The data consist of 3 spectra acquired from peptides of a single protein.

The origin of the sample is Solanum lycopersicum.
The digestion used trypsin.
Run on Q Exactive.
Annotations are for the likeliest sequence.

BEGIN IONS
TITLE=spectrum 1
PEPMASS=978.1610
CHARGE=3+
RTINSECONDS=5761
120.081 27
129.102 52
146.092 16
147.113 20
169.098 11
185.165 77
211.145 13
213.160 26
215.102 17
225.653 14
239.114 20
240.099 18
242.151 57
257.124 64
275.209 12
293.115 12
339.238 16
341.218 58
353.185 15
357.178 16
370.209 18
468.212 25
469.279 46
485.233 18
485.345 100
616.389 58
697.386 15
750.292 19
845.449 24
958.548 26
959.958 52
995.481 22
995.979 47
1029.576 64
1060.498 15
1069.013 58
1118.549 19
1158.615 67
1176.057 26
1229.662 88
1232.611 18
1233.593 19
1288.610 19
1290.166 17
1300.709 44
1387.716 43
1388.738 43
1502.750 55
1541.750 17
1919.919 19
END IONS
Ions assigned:
- y1, 147.11
- y2, 275.21
- y4, 485.35
- y5, 616.39
- y7, 845.45
- y8, 958.55
- y9, 1029.58
- y10, 1158.62
- y11, 1229.66
- y12, 1300.71
- y13, 1387.72
- y14, 1502.75
- y18(2+), 959.96
- y19(2+), 995.48
- y20(2+), 1069.01
- y21(2+), 1118.55
- y22(2+), 1176.06
- y23(2+), 1232.61
- b2, 213.16
- b3, 341.22
- b4, 469.28
- b6, 697.39
- y1-H2O, 129.10
- y20-NH3(2+), 1060.50
- a2, 185.17
- internal-PI, 211.15
- internal-DV, 215.10
- internal-LQ, 242.15
- internal-QQ, 257.12
- internal-PIK, 339.24
- internal-QLD, 357.18
- internal-LQQ, 370.21
- internal-QQLD, 485.23
- imm F, 120.08
- y19(2+) M+1, 995.98
Interpretation: VLQQLDVFASDDVDSAAEALNDMPIKK
Conf.: very strong

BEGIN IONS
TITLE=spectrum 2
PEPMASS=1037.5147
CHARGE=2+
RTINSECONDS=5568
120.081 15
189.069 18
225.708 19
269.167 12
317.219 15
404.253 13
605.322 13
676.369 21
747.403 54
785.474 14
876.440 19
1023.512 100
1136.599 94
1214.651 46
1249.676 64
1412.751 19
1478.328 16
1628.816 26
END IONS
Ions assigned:
- y3, 317.22
- y4, 404.25
- y6, 605.32
- y7, 676.37
- y8, 747.40
- y9, 876.44
- y10, 1023.51
- y11, 1136.60
- y12, 1249.68
- y13, 1412.75
- y15, 1628.82
- b2, 189.07
- imm F, 120.08
Interpretation: GMVSADTYIIFEAANSSGIK
Conf.: very strong

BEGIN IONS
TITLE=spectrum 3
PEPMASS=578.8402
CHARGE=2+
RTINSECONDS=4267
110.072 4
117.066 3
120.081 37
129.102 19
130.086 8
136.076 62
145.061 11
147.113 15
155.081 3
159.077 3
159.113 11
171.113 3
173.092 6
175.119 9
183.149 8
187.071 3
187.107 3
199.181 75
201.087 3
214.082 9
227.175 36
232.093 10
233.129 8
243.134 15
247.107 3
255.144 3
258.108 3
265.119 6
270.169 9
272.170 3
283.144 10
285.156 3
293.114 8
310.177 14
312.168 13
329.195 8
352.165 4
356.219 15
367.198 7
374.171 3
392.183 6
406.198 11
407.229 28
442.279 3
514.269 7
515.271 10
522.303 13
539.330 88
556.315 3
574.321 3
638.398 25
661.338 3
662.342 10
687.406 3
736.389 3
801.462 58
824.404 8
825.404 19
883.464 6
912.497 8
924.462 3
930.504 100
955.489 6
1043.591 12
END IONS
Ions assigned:
- y1, 175.12
- y2, 272.17
- y3, 329.20
- y4, 442.28
- y5, 539.33
- y5(2+), 270.17
- y6, 638.40
- y7, 801.46
- y8, 930.50
- y9, 1043.59
- y9(2+), 522.30
- b2, 227.18
- b3, 356.22
- y2-NH3, 255.14
- y3-NH3, 312.17
- y8-H2O, 912.50
- a2, 199.18
- internal-GP, 155.08
- internal-IG, 171.11
- internal-LE, 243.13
- internal-EY-CO, 265.12
- internal-EY, 293.11
- internal-EYV-H2O, 374.17
- internal-EYV, 392.18
- internal-LEY, 406.20
- imm Y, 136.08
Interpretation: LLEYVPIGPR
Conf.: very strong

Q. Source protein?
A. Vesicle-fusing ATPase (A0A3Q7FAZ1).

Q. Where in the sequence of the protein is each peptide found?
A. GMVSADTYIIFEAANSSGIK (125-144), LLEYVPIGPR (554-563), VLQQLDVFASDDVDSAAEALNDMPIKK (624-650).

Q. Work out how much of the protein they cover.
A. They cover 8% of the protein, 57 of its 692 residues.